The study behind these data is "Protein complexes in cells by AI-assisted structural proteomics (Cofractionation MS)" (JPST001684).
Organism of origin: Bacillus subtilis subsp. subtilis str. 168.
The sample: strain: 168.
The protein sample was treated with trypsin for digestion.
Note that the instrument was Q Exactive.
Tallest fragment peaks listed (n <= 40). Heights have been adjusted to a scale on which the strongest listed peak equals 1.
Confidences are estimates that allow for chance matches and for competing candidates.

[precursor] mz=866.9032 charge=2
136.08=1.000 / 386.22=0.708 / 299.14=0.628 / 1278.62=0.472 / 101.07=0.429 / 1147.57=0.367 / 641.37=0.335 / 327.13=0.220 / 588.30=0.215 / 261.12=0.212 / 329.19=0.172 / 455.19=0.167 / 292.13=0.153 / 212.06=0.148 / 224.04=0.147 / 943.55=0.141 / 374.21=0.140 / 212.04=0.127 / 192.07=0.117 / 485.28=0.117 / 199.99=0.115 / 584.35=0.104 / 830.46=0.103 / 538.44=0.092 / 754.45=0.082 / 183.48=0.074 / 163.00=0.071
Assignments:
101.07 imm Q
136.08 imm Y
292.13 internal YQ
299.14 a2
327.13 b2
329.19 y3
386.22 y4
455.19 b3
485.28 y5
584.35 y6
641.37 y7
754.45 y8
1147.57 y11
1278.62 y12
Ranked matches: {"YYQMDDYLGVVGPGR": "confident"}
Mods: none
Error: -0.5 ppm
Bond coverage: 9 of 14
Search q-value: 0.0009
Protein match: Putative adenine deaminase YerA (yerA, O34909)
Protein positions: 323-337
Species: Bacillus subtilis
Precursor neutral mass: 1731.792 Da